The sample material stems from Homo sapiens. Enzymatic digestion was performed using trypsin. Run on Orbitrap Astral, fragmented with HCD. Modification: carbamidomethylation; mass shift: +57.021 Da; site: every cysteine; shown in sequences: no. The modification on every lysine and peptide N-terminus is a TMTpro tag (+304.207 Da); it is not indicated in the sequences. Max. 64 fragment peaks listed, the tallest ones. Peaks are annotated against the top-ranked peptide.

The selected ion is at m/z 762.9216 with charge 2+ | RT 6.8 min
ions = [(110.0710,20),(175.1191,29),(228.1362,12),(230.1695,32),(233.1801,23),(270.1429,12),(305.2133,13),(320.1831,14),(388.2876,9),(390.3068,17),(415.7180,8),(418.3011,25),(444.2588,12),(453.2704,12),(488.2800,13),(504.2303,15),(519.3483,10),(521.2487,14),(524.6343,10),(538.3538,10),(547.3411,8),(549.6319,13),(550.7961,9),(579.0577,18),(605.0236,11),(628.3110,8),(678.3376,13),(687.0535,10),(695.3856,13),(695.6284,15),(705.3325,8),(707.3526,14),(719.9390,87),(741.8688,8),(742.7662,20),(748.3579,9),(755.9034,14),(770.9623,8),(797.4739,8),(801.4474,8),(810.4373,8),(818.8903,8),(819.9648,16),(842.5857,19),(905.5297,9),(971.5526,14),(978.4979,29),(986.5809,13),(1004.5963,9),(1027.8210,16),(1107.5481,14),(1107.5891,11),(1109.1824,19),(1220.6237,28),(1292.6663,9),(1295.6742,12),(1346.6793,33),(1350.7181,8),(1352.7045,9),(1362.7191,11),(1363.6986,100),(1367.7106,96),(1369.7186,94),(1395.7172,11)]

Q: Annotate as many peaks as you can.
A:
175.1191 y1
521.2487 y4
707.3526 y6
978.4979 y9
1107.5481 y10
418.3011 b1
547.3411 b2
905.5297 b6
1004.5963 b7
1350.7181 b10
504.2303 y4-NH3
986.5809 b7-H2O
390.3068 a1
519.3483 a2
305.2133 whole tag

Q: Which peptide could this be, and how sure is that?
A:
1. IEASLSVQMSR | 99%

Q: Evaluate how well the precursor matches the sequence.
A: We calculate m/z 762.9224, so the error is -1.0 ppm.